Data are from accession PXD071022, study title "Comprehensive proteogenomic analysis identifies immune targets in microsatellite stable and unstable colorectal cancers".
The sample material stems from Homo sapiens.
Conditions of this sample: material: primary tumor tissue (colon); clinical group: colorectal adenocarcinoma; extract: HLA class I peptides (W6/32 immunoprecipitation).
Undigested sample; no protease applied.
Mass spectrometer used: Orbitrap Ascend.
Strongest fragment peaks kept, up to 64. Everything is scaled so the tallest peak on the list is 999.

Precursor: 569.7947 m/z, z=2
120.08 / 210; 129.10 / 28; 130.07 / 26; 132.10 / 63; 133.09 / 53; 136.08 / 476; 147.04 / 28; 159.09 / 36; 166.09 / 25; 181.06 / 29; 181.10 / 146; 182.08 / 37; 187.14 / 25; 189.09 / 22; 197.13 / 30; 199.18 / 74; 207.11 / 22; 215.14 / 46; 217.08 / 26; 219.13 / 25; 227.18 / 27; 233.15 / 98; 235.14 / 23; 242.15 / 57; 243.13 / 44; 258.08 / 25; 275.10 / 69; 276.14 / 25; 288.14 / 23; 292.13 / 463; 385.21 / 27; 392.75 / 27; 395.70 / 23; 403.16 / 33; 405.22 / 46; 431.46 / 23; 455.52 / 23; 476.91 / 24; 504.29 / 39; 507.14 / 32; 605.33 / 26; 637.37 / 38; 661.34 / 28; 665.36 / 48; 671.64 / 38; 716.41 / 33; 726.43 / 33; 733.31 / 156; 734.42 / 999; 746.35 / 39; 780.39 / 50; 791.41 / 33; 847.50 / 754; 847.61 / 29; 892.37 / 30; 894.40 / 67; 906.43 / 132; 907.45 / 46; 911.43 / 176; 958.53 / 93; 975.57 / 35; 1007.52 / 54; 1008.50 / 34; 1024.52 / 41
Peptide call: KEFVTWDTL
Est. probability: 90%
Close rivals: n/a
Chemical formula: C54H79N11O16 | Bond coverage: 6 of 8 | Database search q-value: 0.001 | Source protein: Transient receptor potential cation channel subfamily M member 2 (TRPM2, O94759) | Species: Homo sapiens | Order taken from the database: K1-F3
Peak annotations: 120.08 (Imm-F), 906.43 (b(7)), 233.15 (y(2)), 132.10 (y(1)), 405.22 (b(3)), 215.14 (y(2)-18), 504.29 (b(4)), 159.09 (Imm-W), 791.41 (b(6)), 605.33 (b(5))